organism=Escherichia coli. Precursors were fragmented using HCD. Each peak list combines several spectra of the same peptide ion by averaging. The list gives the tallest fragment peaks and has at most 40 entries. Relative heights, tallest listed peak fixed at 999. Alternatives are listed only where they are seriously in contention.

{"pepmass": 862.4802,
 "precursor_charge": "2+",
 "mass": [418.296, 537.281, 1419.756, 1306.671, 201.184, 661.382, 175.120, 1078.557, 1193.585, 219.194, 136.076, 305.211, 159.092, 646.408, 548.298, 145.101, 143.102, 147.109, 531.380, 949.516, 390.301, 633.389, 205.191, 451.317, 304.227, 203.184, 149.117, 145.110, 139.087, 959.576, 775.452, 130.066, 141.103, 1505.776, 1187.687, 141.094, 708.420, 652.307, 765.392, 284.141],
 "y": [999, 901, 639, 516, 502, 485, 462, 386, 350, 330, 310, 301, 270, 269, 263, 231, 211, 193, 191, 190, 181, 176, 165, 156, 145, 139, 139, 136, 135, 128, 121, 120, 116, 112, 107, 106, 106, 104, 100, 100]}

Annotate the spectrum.
175.120: y1 +R
537.281: y4 +QYA
652.307: y5 +D
765.392: y6 +L
949.516: y8 +AL
1078.557: y9 +E
1193.585: y10 +D
1306.671: y11 +I
418.296: b1 +(itraq8)-L
531.380: b2 +I
646.408: b3 +D
775.452: b4 +E
959.576: b6 +AL
1187.687: b8 +LD
390.301: a1
136.076: immonium Y
305.211: tag ion

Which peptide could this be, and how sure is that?
  (itraq8)-LIDEALLDQYAR - 99%

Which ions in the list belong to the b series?
b1, b2, b3, b4, b6 and b8.

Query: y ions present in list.
y1, y4, y5, y6, y8, y9, y10 and y11.

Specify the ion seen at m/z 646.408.
That peak, m/z 646.408, is b3: the first 3 residues (LID), charge 1+.